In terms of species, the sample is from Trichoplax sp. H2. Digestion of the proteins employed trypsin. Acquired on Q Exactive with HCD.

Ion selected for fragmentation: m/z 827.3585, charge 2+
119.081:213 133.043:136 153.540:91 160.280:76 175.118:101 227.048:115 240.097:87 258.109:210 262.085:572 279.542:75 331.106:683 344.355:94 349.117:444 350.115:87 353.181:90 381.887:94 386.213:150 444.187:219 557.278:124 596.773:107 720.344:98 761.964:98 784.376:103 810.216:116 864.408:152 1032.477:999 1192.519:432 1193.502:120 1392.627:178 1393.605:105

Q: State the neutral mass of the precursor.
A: Multiplying (m/z − 1.00728) by 2 gives a neutral mass of 1652.702 Da.

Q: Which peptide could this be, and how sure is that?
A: TC[+57.0215]SIC[+57.0215]PAGSYGNPNR
Certainty: high, 99%
Competing matches: none close

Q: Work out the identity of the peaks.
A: 175.118: y1+ +R, 386.213: y3+ +PN, 557.278: y5+ +GN, 720.344: y6+ +Y, 1032.477: y10+, 1192.519: y11+ +C[+57.0215], 1392.627: y13+ +SI, 262.085: b2+ +TC[+57.0215], 349.117: b3+ +S, 331.106: b3-H2O+, 444.187: b4-H2O+, 133.043: Imm-C(cam)

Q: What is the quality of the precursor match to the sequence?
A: The m/z should be 827.3590 in theory, so the error is -0.7 ppm.

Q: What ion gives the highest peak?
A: Peak m/z 1032.477 -> y10+: the last 10 residues (PAGSYGNPNR), charge 1+.

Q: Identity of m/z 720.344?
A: At m/z 720.344 the ion is y6+, which denotes the last 6 residues (YGNPNR), charge 1+.